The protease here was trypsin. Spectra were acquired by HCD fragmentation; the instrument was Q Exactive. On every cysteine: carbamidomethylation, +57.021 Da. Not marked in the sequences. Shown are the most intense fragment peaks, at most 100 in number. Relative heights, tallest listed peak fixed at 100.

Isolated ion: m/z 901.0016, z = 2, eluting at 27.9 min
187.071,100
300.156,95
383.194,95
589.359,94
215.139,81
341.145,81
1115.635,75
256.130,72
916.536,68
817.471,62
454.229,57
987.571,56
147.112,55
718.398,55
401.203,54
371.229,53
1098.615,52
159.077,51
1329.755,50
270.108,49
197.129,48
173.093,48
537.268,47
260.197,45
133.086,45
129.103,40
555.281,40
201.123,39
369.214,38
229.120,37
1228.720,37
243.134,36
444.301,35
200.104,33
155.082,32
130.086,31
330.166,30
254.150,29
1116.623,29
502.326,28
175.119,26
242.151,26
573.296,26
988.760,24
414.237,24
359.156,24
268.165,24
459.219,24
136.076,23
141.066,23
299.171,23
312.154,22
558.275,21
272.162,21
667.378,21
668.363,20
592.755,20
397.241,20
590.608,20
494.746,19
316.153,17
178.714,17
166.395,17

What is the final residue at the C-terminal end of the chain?
It is lysine (K).

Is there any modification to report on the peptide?
None.

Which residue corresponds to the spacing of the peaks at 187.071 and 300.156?
They sit 113.085 apart, and that matches leucine or isoleucine (L/I) (residue mass 113.084).

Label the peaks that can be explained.
147.112 (y1), 260.197 (y2), 502.326 (y4), 589.359 (y5), 718.398 (y6), 817.471 (y7), 916.536 (y8), 987.571 (y9), 1115.635 (y10), 1228.720 (y11), 1329.755 (y12), 187.071 (b2), 300.156 (b3), 401.203 (b4), 573.296 (b6), 129.103 (y1-H2O), 130.086 (y1-NH3), 371.229 (y3-H2O), 1098.615 (y10-NH3), 383.194 (b4-H2O), 454.229 (b5-H2O), 555.281 (b6-H2O), 668.363 (b7-H2O), 159.077 (a2), 272.162 (a3), 155.082 (internal TA-H2O), 173.093 (internal TA), 197.129 (internal IT-H2O), 200.104 (internal QA), 201.123 (internal SL), 215.139 (internal IT), 229.120 (internal VE), 242.151 (internal IQ), 243.134 (internal LE), 299.171 (internal QAV), 312.154 (internal ESL-H2O), 316.153 (internal VES), 330.166 (internal ESL), 414.237 (internal ATIQ)

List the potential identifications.
DAITATIQAVVESLELK
Estimated confidence: high, 99%
Could also be: -